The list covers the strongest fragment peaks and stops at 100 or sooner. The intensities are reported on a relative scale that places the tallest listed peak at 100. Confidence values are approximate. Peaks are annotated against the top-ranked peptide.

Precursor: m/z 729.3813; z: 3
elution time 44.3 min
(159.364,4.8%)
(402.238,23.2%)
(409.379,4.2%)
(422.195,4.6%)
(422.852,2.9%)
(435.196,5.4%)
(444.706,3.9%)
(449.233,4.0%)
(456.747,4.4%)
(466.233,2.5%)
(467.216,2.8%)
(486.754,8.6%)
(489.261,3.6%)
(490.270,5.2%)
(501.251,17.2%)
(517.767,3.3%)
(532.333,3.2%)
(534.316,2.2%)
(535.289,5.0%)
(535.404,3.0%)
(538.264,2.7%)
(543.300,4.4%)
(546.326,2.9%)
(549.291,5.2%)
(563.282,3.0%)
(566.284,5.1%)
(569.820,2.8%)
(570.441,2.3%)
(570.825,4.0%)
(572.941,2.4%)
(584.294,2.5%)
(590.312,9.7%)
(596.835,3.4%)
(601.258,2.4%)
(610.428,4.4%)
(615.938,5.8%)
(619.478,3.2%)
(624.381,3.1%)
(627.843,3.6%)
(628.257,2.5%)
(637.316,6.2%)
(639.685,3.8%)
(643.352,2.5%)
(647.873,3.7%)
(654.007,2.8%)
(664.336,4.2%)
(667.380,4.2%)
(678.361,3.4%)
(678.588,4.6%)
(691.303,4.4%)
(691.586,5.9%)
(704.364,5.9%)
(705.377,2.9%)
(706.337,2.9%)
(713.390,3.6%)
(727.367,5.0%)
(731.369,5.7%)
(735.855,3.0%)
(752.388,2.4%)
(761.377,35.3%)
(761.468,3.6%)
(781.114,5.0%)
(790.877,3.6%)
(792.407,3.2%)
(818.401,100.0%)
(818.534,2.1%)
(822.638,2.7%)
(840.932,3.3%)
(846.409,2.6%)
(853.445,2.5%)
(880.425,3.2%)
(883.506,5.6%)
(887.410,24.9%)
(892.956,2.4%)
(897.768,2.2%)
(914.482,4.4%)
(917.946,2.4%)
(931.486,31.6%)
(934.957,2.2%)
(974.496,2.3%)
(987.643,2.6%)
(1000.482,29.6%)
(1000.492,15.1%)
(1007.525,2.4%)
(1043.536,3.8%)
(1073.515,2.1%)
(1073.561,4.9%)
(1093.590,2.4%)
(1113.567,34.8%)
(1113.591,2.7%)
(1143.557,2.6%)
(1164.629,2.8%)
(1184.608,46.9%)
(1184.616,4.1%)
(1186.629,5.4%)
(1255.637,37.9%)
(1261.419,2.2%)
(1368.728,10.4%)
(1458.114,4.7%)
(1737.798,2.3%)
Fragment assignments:
| m/z | ion |
|---|---|
| 402.238 | y4 |
| 435.196 | b7-18^2 |
| 467.216 | b3 |
| 489.261 | y5 |
| 566.284 | b4 |
| 584.294 | b10-17^2 |
| 590.312 | y6 |
| 637.316 | b5 |
| 704.364 | y7 |
| 706.337 | b6-18 |
| 713.390 | b13^2 |
| 761.377 | y8 |
| 818.401 | y9 |
| 840.932 | b16-17^2 |
| 887.410 | b7 |
| 892.956 | b17^2 |
| 931.486 | y10 |
| 1000.492 | b8 |
| 1073.561 | y12 |
| 1113.567 | b9 |
| 1184.616 | b10 |
| 1186.629 | y13 |
| 1255.637 | b11 |
| 1368.728 | b12 |
Top candidate: M[+15.9949]RYVASYLLAALGGNTSPSAK (prob. 0.99)
Modifications: oxidation on M1
Molecular formula: C96H156N26O30S
Calculated mass: 2185.1201 Da
Precursor error: +0.9 ppm
Cleavages seen: 14 of 20
Precursor neutral mass: 2185.122 Da
Residues whose order the peaks leave open: M1-Y3, S6-Y7, P18-K21

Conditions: Taxonomy: Sus scrofa domesticus. Peptides were generated by digestion with trypsin. Run on timsTOF Pro.